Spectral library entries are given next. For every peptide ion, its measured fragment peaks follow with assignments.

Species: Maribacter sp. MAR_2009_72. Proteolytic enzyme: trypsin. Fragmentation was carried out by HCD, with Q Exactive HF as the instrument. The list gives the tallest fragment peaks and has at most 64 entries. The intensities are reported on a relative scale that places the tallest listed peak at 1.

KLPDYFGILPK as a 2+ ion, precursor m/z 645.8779
101.108  0.043 [a(1)]
102.055  0.067
104.053  0.034
110.071  0.149
116.071  0.039
120.081  0.301 [Imm-F]
129.102  1.000 [y(1)-18]
130.086  0.041 [y(1)-17]
136.076  0.117 [Imm-Y]
147.113  0.110 [y(1)]
173.128  0.035
175.119  0.121
177.102  0.091
183.149  0.036
185.092  0.041
185.165  0.080
197.165  0.075
199.180  0.158
205.097  0.049
213.087  0.083
213.160  0.087
215.139  0.038
224.176  0.052 [b(2)-18]
226.155  0.099 [y(2)-18]
227.175  0.038
228.135  0.062
242.186  0.117 [b(2)]
244.166  0.293 [y(2)]
288.202  0.041
304.098  0.035
357.248  0.060 [y(3)]
376.150  0.046 [internal PDY]
432.220  0.041
496.240  0.045
525.289  0.150 [y(9)^2]
531.289  0.054
580.244  0.047 [internal PDYFG]
586.331  0.147
653.372  0.107
660.333  0.033
665.331  0.058
674.424  0.042 [y(6)]
685.366  0.050
693.323  0.138 [internal PDYFGI]
696.355  0.060
699.411  0.036
748.372  0.061
778.420  0.064
786.436  0.061
788.389  0.054
806.405  0.130
819.414  0.078
829.479  0.039
837.488  0.090 [y(7)]
855.453  0.044
859.421  0.046
917.432  0.033
934.501  0.038 [b(8)]
952.508  0.073 [y(8)]
966.485  0.051
973.466  0.056
1047.576  0.038 [b(9)]
1049.564  0.342 [y(9)]
1079.566  0.049
How sure: very strong